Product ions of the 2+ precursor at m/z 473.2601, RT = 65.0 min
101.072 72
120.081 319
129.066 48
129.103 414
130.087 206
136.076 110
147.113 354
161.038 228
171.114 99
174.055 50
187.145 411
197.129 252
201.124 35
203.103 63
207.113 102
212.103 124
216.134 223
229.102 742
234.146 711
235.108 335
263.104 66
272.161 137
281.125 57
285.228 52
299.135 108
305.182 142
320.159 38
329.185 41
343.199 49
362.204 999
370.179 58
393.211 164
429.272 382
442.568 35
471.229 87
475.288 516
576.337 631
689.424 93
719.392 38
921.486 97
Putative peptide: C[Pyro-carbamidomethyl]ILTIGASK [0.75] / other [0.25]
Neutral mass: 944.506 Da
Peak annotations:
101.072 → int GA-CO
129.066 → int GA
129.103 → y1-H2O
130.087 → y1-NH3
147.113 → y1
171.114 → int IG
216.134 → y2-H2O
229.102 → a2
234.146 → y2
272.161 → int TIG
305.182 → y3
329.185 → int IGAS
343.199 → int TIGA
362.204 → y4
370.179 → b3
471.229 → b4
475.288 → y5
576.337 → y6
689.424 → y7

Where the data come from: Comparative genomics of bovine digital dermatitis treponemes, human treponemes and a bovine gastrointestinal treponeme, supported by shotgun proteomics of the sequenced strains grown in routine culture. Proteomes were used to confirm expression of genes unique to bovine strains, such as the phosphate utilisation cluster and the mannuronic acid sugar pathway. Experimental condition: organism: Treponema sp. T19; material: cell pellet. Protease: trypsin. Data were collected on Q Exactive.